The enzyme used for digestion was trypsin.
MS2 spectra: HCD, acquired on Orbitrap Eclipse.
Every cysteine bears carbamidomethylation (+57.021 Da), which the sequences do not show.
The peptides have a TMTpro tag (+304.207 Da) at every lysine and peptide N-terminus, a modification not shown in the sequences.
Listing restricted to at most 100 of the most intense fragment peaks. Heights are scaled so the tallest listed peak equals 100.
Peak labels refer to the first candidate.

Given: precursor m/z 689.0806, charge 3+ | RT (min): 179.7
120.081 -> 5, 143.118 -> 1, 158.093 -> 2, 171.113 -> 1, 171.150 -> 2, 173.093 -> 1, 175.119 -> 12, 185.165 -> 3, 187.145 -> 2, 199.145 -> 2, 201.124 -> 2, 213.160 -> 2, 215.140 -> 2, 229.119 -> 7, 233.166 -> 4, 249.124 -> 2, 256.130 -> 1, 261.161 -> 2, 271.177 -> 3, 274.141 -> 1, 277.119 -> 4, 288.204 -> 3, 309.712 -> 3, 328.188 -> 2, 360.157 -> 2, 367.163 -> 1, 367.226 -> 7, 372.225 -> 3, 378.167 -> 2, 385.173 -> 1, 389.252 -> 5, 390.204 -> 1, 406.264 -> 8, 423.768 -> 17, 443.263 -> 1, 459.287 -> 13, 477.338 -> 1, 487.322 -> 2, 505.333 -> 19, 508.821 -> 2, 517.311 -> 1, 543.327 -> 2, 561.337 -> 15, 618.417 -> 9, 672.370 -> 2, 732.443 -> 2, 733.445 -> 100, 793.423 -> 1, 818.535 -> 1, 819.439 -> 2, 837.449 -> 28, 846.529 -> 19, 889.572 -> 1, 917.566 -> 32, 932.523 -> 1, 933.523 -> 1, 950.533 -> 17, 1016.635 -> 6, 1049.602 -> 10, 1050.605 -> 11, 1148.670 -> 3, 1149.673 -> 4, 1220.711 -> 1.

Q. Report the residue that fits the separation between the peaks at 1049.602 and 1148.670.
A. The gap comes to 99.068. The residue that fits is valine (V), residue mass 99.068.

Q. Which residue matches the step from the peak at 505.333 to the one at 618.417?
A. Gap of 113.084 observed, consistent with residue mass 113.084 for leucine or isoleucine (L/I).

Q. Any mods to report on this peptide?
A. None to report.

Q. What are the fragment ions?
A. 175.119 -> y1+ +R, 288.204 -> y2+ +L, 389.252 -> y3+ +T, 561.337 -> y5+ +TA, 837.449 -> y7+ +FE, 950.533 -> y8+ +L, 1049.602 -> y9+ +V, 1148.670 -> y10+ +V, 406.264 -> b1+ +T, 505.333 -> b2+ +V, 618.417 -> b3+ +L, 733.445 -> b4+ +D, 846.529 -> b5+ +L, 917.566 -> b6+ +A, 1016.635 -> b7+ +V, 158.093 -> y1-NH3+, 271.177 -> y2-NH3+, 372.225 -> y3-NH3+, 443.263 -> y4-NH3+, 543.327 -> y5-H2O+, 672.370 -> y6-H2O+, 819.439 -> y7-H2O+, 932.523 -> y8-H2O+, 487.322 -> b2-H2O+, 477.338 -> a2+, 818.535 -> a5+, 889.572 -> a6+, 143.118 -> int AV-CO, 171.113 -> int AV, 171.150 -> int VV-CO, 173.093 -> int TA, 185.165 -> int VL-CO, 187.145 -> int TL-CO, 199.145 -> int VV, 201.124 -> int LD-CO, 213.160 -> int VL, 215.140 -> int TL, 229.119 -> int LD, 233.166 -> int LF-CO, 249.124 -> int FE-CO, 256.130 -> int TAT-H2O, 261.161 -> int LF, 274.141 -> int TAT, 277.119 -> int FE, 328.188 -> int VLD, 360.157 -> int FET-H2O, 378.167 -> int FET, 390.204 -> int LFE, 120.081 -> Imm-F, 933.523 -> y8-H2O+ isotope, 1050.605 -> y9+ isotope, 1149.673 -> y10+ isotope

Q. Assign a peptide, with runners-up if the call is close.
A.
  TVLDLAVVLFETATLR (near certain, 99%)